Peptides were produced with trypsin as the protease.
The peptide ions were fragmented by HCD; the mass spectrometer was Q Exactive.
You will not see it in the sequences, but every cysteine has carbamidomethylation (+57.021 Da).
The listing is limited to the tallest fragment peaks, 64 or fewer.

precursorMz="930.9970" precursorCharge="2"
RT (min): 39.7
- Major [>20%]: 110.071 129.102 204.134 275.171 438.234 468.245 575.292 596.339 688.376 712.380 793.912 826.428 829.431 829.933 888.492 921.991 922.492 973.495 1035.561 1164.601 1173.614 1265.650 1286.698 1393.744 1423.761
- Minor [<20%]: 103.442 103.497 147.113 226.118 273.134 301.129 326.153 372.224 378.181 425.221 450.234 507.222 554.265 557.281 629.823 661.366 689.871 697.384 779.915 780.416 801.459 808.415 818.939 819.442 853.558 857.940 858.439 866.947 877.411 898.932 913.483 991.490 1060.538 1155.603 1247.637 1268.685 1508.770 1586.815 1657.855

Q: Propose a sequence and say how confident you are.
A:
1) (-17.03)-QLKDKTEFSIIHYAGK (99%)

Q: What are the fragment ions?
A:
m/z 147.113: y1
m/z 204.134: y2
m/z 275.171: y3
m/z 438.234: y4
m/z 575.292: y5
m/z 688.376: y6
m/z 801.459: y7
m/z 888.492: y8
m/z 1035.561: y9
m/z 1164.601: y10
m/z 1265.650: y11
m/z 1393.744: y12
m/z 1508.770: y13
m/z 818.939: y14++
m/z 468.245: b4
m/z 596.339: b5
m/z 697.384: b6
m/z 826.428: b7
m/z 973.495: b8
m/z 1173.614: b10
m/z 1286.698: b11
m/z 1423.761: b12
m/z 712.380: b12++
m/z 1586.815: b13
m/z 793.912: b13++
m/z 1657.855: b14
m/z 829.431: b14++
m/z 857.940: b15++
m/z 129.102: y1-H2O
m/z 1247.637: y11-H2O
m/z 450.234: b4-H2O
m/z 808.415: b7-H2O
m/z 1155.603: b10-H2O
m/z 1268.685: b11-H2O
m/z 921.991: parent-H2O++
m/z 273.134: int(HY-CO)
m/z 301.129: int(HY)
m/z 372.224: int(KDK)
m/z 110.071: imm(H)
m/z 819.442: y14++ 13C
m/z 829.933: b14++ 13C
m/z 858.439: b15++ 13C
m/z 922.492: parent-H2O++ 13C

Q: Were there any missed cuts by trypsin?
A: 2, namely after K3 and K5.